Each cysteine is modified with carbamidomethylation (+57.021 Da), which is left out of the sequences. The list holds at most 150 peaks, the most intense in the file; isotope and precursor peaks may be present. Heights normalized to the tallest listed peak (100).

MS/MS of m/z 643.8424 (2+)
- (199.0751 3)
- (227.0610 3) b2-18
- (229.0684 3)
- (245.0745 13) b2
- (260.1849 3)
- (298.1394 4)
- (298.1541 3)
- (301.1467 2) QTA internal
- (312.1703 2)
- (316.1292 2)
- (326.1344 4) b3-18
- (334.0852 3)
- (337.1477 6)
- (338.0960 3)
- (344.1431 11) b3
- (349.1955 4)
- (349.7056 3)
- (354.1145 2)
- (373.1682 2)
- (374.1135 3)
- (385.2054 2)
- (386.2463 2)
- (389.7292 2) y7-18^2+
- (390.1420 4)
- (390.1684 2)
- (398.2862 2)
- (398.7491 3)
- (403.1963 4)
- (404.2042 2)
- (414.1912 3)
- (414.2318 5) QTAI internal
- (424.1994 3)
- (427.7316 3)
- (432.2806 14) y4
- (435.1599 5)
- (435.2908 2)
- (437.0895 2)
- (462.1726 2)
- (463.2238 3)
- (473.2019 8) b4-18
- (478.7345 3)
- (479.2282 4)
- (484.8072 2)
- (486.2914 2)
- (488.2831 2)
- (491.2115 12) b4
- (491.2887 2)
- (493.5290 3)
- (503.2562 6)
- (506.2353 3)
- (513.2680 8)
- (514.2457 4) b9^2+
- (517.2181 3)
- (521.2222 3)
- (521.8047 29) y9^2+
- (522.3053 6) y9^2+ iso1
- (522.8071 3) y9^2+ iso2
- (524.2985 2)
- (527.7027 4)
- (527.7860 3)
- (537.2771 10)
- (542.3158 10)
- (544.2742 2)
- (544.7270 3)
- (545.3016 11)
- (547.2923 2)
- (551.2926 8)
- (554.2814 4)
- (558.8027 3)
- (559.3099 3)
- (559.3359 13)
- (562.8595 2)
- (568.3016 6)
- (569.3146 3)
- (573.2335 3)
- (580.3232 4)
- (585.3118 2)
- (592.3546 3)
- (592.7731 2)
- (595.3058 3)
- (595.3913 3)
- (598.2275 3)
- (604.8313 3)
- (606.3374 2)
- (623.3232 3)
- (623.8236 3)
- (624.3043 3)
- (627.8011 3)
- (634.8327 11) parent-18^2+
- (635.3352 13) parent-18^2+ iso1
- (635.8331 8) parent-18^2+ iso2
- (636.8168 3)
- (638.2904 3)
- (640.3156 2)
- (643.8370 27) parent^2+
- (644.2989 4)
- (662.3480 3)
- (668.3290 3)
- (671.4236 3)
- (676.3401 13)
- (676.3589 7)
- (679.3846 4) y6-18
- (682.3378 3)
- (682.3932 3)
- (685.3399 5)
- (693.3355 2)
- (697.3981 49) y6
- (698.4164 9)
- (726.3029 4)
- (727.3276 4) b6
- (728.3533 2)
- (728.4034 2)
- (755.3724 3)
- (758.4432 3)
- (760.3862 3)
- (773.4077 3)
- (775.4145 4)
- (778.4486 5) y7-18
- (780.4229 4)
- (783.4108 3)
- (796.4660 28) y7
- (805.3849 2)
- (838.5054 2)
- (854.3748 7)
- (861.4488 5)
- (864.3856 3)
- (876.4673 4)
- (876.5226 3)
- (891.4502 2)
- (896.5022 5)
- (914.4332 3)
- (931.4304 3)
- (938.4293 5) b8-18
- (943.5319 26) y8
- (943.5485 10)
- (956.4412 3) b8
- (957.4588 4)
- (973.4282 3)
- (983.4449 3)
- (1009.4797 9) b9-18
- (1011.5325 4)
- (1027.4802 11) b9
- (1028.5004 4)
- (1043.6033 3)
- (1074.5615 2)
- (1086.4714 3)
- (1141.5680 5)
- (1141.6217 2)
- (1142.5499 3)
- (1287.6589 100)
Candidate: EDVFVHQTAIK
Match confidence: secure, 99%
Mods: none
Elemental formula: C58H91N15O18
Observed mass: 1285.670 Da
Residues the ladder does not order: E1-D2, I10-K11

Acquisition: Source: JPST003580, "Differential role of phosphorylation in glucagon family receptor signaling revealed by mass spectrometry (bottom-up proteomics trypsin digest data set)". The material is from Homo sapiens. Protease: trypsin.